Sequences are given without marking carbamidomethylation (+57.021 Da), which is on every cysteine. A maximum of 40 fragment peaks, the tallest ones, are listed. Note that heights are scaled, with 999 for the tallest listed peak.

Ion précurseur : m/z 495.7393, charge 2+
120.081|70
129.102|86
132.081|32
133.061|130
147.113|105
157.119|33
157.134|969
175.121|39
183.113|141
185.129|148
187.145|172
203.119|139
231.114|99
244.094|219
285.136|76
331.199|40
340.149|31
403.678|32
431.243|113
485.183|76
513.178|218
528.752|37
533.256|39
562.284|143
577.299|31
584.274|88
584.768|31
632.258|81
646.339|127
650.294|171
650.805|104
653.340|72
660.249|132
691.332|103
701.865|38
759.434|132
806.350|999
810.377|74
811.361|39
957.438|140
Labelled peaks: y1 = 147.113 | y3 = 431.243 | y4 = 562.284 | y5 = 691.332 | y6 = 806.350 | y6^2 = 403.678 | b2 = 185.129 | y1-H2O = 129.102 | b6-H2O^2 = 340.149 | a2 = 157.134 | int HF = 285.136 | int DEMH = 513.178 | imm. F = 120.081
Candidate: AIDEMHFK (confident, 99%)
Precursor mass error: -0.0 ppm | Intensity explained: 56% | Backbone bonds with an ion: 5 of 7 | Observed mass: 989.464 Da | Stretches of unproven order: A1-I2, H6-F7

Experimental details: Species listed for the study: Spodoptera frugiperda and Trichoplusia ni. Proteins were subjected to digestion with trypsin. Processing: isotope clusters collapsed and converted to charge 1; other peaks left as measured.